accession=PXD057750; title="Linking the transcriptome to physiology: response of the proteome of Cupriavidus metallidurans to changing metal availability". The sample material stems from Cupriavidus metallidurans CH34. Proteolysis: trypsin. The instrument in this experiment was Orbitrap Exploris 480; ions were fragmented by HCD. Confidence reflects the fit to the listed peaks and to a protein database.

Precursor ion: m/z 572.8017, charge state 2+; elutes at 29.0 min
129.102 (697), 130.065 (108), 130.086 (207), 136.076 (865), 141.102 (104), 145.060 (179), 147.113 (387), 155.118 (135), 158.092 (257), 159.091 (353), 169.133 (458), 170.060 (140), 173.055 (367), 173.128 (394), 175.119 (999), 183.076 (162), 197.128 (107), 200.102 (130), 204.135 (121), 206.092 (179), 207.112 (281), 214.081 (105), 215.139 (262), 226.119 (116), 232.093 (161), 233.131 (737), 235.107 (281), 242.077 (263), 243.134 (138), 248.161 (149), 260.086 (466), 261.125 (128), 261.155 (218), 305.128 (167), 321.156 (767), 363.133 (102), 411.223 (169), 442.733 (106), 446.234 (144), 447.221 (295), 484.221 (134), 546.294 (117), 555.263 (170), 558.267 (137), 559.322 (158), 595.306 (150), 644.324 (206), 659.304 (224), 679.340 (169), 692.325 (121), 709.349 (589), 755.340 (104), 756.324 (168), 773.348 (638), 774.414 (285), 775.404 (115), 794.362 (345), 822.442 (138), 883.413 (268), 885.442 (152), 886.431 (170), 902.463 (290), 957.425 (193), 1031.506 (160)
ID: IEQSQLEAAR, 99%
PTMs: none
Molecular formula: C47H81N15O18
Theoretical neutral mass: 1143.5884 Da
Error: +0.4 ppm
Backbone bonds with an ion: 6 of 9
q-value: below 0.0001
Protein: Uncharacterized protein (Rmet_2160, Q1LLD7)
Observed mass: 1143.589 Da
Stretches of unproven order: S4-Q5, E7-A9
Peak labels:
y1: 175.119
y8: 902.463
y7: 774.414
a2: 215.139
y1-NH3: 158.092
y9: 1031.506
y5: 559.322
y8-NH3: 885.442
y4: 446.234
b2: 243.134
y8-H2O^2+: 442.733
Probable second peptide in the scan: DGSINTM(+15.99)YTK (2+), giving y1 147.113, b2 173.055, y2 248.161, b3 260.086, y3 411.223, y5 659.304, y6 773.348, y7 886.431